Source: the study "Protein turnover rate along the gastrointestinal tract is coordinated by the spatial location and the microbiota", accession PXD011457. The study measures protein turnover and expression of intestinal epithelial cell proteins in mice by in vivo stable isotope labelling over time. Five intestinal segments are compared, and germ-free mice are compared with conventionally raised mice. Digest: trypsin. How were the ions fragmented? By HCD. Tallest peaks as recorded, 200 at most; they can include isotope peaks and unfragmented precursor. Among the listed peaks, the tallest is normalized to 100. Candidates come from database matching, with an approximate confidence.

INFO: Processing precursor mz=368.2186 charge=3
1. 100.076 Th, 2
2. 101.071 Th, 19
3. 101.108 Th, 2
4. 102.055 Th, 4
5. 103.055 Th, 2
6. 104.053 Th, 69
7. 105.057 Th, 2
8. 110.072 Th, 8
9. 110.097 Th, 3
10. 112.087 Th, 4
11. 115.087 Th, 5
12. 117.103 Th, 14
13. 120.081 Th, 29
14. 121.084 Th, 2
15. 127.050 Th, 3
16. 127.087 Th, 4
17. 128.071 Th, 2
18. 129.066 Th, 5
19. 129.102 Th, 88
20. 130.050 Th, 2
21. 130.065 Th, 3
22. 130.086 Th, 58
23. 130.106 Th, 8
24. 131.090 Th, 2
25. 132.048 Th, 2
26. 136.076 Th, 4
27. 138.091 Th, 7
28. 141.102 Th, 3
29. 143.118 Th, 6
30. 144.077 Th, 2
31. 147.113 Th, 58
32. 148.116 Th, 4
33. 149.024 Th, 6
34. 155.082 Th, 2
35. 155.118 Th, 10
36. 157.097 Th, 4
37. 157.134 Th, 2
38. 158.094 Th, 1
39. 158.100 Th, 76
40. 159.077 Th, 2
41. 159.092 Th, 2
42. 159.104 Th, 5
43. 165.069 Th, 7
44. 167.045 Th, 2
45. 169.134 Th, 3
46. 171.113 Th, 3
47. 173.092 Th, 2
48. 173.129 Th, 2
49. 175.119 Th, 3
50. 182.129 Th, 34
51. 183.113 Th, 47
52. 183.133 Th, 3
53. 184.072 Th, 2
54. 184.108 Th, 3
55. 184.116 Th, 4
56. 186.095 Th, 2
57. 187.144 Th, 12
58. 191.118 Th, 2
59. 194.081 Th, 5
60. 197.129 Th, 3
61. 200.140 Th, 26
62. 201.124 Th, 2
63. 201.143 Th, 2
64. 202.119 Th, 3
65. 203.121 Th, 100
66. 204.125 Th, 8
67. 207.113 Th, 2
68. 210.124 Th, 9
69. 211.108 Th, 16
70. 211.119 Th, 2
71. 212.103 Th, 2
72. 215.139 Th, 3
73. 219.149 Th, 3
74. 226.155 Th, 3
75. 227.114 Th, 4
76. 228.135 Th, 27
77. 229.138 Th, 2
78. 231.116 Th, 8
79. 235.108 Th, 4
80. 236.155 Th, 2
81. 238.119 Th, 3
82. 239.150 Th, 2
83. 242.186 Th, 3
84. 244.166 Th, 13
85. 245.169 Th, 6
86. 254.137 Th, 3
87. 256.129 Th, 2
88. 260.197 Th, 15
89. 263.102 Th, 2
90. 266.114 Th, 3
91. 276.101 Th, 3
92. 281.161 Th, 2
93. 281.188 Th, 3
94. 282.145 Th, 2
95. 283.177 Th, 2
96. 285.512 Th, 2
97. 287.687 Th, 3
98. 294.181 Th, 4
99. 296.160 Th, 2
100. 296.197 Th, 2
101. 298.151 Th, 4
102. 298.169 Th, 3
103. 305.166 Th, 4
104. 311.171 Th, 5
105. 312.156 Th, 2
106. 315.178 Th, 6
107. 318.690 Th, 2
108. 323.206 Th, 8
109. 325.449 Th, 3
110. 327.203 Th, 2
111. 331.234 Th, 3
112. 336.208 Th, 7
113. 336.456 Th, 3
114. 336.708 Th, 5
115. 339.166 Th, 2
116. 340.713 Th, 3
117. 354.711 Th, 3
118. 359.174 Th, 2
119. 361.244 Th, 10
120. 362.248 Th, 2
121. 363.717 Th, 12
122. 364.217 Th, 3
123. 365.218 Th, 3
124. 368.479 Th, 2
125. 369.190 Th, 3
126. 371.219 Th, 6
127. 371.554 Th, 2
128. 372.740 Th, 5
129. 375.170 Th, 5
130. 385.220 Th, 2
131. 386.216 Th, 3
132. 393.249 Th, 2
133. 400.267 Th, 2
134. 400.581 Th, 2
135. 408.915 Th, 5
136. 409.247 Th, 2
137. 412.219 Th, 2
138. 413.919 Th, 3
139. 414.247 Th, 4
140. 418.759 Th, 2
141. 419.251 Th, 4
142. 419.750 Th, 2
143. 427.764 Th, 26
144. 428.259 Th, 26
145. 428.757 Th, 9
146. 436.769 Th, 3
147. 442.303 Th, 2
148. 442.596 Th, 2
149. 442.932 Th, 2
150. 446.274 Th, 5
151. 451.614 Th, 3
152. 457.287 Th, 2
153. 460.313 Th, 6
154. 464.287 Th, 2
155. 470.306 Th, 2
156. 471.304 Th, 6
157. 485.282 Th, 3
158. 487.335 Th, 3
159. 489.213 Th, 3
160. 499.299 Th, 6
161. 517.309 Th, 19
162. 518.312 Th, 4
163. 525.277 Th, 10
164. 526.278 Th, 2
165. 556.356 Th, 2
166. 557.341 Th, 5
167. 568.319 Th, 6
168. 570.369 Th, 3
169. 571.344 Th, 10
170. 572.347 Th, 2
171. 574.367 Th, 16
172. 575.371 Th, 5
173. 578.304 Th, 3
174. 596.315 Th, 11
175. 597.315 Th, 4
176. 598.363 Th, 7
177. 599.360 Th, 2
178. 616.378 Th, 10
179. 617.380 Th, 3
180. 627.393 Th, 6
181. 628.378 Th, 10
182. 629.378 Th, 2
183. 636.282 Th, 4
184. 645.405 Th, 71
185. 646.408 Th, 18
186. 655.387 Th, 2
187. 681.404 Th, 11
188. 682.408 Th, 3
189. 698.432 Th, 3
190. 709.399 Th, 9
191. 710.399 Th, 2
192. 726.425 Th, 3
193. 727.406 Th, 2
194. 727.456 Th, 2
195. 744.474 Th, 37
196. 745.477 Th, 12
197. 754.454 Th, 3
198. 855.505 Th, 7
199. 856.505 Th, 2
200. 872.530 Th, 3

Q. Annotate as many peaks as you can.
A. 147.113 y1 +K; 260.197 y2 +L; 331.234 y3 +A; 487.335 y4 +R; 574.367 y5 +S; 287.687 y5 2+; 645.405 y6 +A; 323.206 y6 2+; 744.474 y7 +V; 372.740 y7 2+; 872.530 y8 +Q; 436.769 y8 2+; 231.116 b2 +MV; 359.174 b3 +Q; 129.102 y1-H2O; 130.086 y1-NH3; 242.186 y2-H2O; 470.306 y4-NH3; 556.356 y5-H2O; 557.341 y5-NH3; 627.393 y6-H2O; 628.378 y6-NH3; 855.505 y8-NH3; 427.764 y8-H2O 2+; 428.259 y8-NH3 2+; 203.121 a2; 143.118 internal VA-CO; 159.077 internal AS; 171.113 internal VA; 200.140 internal VQ-CO; 228.135 internal VQ; 315.178 internal ASR; 327.203 internal VQV; 386.216 internal ASRA; 414.247 internal VASR; 101.071 imm(Q); 101.108 imm(K); 104.053 imm(M); 112.087 imm(R-NH3); 105.057 imm(M) 13C; 131.090 y1-NH3 13C; 148.116 y1 13C; 201.143 internal VQ-CO 13C; 204.125 a2 13C; 229.138 internal VQ 13C; 428.757 y8-NH3 2+ 13C; 575.371 y5 13C; 629.378 y6-NH3 13C; 646.408 y6 13C; 745.477 y7 13C; 856.505 y8-NH3 13C

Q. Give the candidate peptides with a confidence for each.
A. MVQVASRALK (99%)

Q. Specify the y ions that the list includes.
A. y1, y2, y3, y4, y5, y6, y7 and y8.

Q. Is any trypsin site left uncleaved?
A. The peptide has 1, after R7.

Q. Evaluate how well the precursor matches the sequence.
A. Since the calculated m/z is 368.2182, the error works out to +1.0 ppm.